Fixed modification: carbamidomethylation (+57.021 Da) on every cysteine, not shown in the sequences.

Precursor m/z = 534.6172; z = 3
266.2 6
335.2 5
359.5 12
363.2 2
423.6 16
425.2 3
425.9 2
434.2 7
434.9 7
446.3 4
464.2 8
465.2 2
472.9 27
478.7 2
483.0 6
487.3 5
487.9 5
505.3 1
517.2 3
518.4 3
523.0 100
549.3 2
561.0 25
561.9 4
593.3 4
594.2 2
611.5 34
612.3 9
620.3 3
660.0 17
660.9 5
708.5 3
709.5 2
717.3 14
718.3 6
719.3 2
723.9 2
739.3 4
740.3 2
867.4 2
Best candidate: EGPPTFQKPAMTVAK (confident)
Mods: none; Chemical formula: C72H116N18O21S; Calculated mass: 1600.8283 Da; Error: +0.9 ppm; Matched intensity: 48%; Bonds covered: 9 of 14; Neutral mass: 1600.830 Da; Residues the ladder does not order: E1-G2, M11-K15
Fragment matches:
  359.5 y7 2+
  363.2 b4-H2O
  423.6 y8 2+
  464.2 b5-H2O
  465.2 b5-H2O 13C
  472.9 y13 3+
  487.3 y9 2+
  549.3 y5
  561.0 y10 2+
  611.5 y11 2+
  620.3 y6
  660.0 y12 2+
  708.5 y13 2+
  717.3 y7
  718.3 y7 13C

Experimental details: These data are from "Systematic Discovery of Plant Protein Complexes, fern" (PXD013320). Derived from Ceratopteris richardii. Sample details: run type: fraction series; material: frond extract; extract: native extract, size exclusion chromatography. Enzyme used for proteolysis: trypsin. Instrument = Orbitrap Fusion. Fragment masses are of low resolution, good to about 0.5 m/z.